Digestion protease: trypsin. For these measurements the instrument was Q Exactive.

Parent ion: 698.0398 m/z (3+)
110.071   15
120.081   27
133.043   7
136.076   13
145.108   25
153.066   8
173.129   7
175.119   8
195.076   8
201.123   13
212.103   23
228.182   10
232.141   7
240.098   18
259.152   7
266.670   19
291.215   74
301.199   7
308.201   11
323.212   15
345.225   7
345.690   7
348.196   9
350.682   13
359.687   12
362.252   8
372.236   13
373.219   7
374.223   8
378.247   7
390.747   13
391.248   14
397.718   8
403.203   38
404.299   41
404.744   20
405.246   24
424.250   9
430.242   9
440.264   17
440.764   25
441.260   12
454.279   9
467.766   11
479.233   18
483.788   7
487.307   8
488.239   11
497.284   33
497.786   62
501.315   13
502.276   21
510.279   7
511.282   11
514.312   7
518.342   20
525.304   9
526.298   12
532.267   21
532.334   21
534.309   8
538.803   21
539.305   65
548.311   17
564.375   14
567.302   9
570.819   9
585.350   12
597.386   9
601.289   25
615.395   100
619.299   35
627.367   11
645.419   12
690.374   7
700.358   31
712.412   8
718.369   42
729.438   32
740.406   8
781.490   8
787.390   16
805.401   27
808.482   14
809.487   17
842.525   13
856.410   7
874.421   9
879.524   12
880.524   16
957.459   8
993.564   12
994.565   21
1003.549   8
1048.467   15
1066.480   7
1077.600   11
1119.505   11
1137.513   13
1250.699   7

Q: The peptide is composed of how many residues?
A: Number of residues: 16.

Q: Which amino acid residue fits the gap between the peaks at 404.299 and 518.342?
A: The peaks are 114.043 apart, matching asparagine (N) with residue mass 114.043.

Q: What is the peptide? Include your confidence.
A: [iTRAQ4plex]-NLC[Carbamidomethyl]SVSC[Carbamidomethyl]TALLNPNLK[iTRAQ4plex], probability 0.99

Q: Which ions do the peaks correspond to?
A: {"immonium C(cam)": 133.043, "whole tag": 145.108, "b1": 259.152, "y1": 291.215, "y4^2+": 308.201, "b2": 372.236, "y2": 404.299, "y3-NH3": 501.315, "y3": 518.342, "b3": 532.267, "y4-H2O": 597.386, "b4-H2O": 601.289, "y4": 615.395, "b4": 619.299, "a5": 690.374, "b5-H2O": 700.358, "y5-NH3": 712.412, "b5": 718.369, "y5": 729.438, "b6-H2O": 787.390, "b6": 805.401, "y6": 842.525, "b8-H2O": 1048.467, "b8": 1066.480, "b9-H2O": 1119.505, "b9": 1137.513}

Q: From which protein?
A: Lysozyme-like protein 4 (Lyzl4, Q9D925), residues 89 to 104.

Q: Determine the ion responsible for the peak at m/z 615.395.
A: Peak at m/z 615.395, assigned y4: the last 4 residues (PNLK), charge 1+.